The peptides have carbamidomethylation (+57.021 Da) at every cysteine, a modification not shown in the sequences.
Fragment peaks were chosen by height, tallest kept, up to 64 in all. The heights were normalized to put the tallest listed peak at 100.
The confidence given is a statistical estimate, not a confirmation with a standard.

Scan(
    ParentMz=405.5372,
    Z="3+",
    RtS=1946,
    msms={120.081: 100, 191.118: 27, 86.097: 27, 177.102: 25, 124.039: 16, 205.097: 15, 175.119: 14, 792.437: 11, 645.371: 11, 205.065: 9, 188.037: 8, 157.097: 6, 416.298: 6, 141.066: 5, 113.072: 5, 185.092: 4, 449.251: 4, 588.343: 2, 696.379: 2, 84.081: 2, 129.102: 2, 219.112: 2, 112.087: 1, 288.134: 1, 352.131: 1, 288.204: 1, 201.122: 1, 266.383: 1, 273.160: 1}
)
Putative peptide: AFGM(ox)FGGDKLR 0.99
Precursor error: -1.3 ppm | Share of listed intensity explained: 82% | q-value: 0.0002 | Order not fixed by the main ion series: A1-F2, G3-M4, G7-D8
Peak labels:
- imm. K-NH3, 84.081
- imm. L/I, 86.097
- imm. R-NH3, 112.087
- imm. F, 120.081
- y1, 175.119
- FG-CO internal, 177.102
- a2, 191.118
- GM(ox) internal, 205.065
- FG internal, 205.097
- b2, 219.112
- y2, 288.204
- FGM(ox) internal, 352.131
- y3, 416.298
- y5, 588.343
- y6, 645.371
- y7, 792.437

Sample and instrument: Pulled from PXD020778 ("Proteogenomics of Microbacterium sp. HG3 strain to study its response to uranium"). Sample organism: Microbacterium sp. Conditions of this sample: strain: HG3. enzyme=trypsin. The measurements were made on Q Exactive HF.